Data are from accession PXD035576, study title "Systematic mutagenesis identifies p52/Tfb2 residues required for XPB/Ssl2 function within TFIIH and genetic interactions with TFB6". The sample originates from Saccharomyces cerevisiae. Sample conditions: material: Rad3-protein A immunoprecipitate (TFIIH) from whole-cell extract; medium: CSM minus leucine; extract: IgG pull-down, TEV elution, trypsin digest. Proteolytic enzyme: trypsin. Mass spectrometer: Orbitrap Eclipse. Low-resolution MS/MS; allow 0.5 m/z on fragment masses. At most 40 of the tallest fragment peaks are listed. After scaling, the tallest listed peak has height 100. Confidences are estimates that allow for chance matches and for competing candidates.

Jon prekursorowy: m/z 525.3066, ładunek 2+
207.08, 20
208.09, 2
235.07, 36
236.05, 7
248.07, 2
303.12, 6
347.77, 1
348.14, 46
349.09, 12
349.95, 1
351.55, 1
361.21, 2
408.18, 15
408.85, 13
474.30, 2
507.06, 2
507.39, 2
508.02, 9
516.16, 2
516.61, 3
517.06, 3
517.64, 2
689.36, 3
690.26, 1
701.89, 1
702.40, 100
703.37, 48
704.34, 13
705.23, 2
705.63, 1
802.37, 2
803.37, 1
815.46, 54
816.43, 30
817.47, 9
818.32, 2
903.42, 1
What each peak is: 361.21 y3 +ITK, 303.12 y5^2 +MI, 702.40 y6 +P, 815.46 y7 +L, 408.18 y7^2, 235.07 b2 +SF, 348.14 b3 +L, 689.36 b6 +PMI, 802.37 b7 +I, 207.08 a2, 517.06 prec-17^2, 690.26 b6 isotope, 703.37 y6 isotope, 803.37 b7 isotope, 816.43 y7 isotope
Leading candidate: SFLPMIITK
Probability correct: 99%
Other possibilities: none close
Modified residues: none; Formula: C50H84N10O12S; Monoisotopic mass: 1048.5991 Da; Intensity explained: 81%; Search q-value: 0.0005; Protein: General transcription and DNA repair factor IIH helicase subunit XPD/RAD3 (RAD3, P06839); Neutral mass: 1048.599 Da